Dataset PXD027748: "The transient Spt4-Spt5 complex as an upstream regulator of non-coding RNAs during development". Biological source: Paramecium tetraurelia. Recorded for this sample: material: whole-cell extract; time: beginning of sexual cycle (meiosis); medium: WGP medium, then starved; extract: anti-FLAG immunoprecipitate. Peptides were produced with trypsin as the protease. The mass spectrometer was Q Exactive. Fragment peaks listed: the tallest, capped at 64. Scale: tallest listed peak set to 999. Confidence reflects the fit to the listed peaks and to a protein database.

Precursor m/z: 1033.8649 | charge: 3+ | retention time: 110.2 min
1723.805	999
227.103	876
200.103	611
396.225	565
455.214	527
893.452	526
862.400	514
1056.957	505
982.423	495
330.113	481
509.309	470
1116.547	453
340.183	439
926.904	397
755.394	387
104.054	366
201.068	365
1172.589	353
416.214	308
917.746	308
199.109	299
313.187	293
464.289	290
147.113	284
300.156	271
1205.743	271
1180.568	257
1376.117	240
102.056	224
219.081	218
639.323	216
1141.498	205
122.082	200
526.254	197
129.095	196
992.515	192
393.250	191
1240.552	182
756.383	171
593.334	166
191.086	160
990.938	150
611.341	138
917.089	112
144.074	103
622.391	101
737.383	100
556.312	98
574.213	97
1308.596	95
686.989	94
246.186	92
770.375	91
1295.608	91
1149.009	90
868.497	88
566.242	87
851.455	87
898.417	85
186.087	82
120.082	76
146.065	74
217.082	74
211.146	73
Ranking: {"AQLATGNVLPIGQIPEGTVVCNLEEHPGDK": 0.90}
Mods: none
Calculated monoisotopic mass: 3098.5706 Da
Mass error: +0.7 ppm
Backbone bonds with an ion: 9 of 29
Observed mass: 3098.573 Da
Residues the ladder does not order: A1-Q2, A4-V8, P10-I14, P15-V19, C21-H26, P27-D29
Fragment annotation: immonium E at 102.06 | y1 at 147.11 | b2 at 200.10 | b3 at 313.19 | PIGQ internal at 396.23 | y4 at 416.21 | PIGQI internal at 509.31 | b8-H2O at 737.38 | b8 at 755.39 | b9-NH3 at 851.46 | y16²⁺ at 862.40 | b9 at 868.50 | y21²⁺ at 1116.55 | y10 at 1141.50 | y11 at 1240.55 | y16 at 1723.81